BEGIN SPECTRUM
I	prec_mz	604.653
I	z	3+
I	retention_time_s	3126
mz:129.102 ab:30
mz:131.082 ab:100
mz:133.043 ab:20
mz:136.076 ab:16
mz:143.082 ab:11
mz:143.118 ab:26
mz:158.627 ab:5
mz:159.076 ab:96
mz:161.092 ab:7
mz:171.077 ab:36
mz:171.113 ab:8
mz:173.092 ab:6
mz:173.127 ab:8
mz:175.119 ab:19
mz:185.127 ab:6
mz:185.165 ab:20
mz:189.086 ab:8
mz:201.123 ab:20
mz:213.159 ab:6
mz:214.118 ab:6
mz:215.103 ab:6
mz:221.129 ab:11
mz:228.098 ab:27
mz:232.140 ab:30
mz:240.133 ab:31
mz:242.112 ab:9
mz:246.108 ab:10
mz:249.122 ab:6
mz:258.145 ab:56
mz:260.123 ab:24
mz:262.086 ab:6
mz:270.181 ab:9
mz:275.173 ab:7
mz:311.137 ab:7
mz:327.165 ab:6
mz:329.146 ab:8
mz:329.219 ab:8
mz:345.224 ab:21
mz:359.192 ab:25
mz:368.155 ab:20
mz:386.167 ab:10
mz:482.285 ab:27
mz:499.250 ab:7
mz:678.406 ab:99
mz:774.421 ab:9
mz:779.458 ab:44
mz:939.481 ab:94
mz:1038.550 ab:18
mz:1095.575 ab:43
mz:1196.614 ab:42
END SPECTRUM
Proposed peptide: SATSGLVTGVC[Carbamidomethyl]TPVHLGR (confidence 0.99)
Modifications: carbamidomethylation on C11 | Elemental formula: C76H130N24O25S | Theoretical neutral mass: 1810.9360 Da | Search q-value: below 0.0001 | Observed mass: 1810.937 Da
Peak assignments: 175.12 [y1], 232.14 [y2], 345.22 [y3], 482.29 [y4], 678.41 [y6], 779.46 [y7], 939.48 [y8], 1038.55 [y9], 1095.58 [y10], 1196.61 [y11], 159.08 [b2], 260.12 [b3], 242.11 [b3-H2O], 329.15 [b4-H2O], 386.17 [b5-H2O], 499.25 [b6-H2O], 131.08 [a2], 143.12 [int. GL-CO], 161.09 [int. TS-CO], 171.08 [int. TS-H2O], 171.11 [int. GL], 173.09 [int. AT], 173.13 [int. VT-CO], 185.17 [int. LV-CO], 189.09 [int. TS], 201.12 [int. VT], 213.16 [int. LV], 228.10 [int. TSG-H2O], 240.13 [int. SGL-H2O], 246.11 [int. TSG], 258.15 [int. SGL], 262.09 [int. C[Carbamidomethyl]T], 270.18 [int. GLV], 359.19 [int. TSGL], 133.04 [C(cam) immonium]

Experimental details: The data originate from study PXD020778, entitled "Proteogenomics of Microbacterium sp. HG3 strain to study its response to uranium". Origin (species): Microbacterium sp. Sample conditions: strain: HG3. Enzyme: trypsin. Acquired on Q Exactive HF.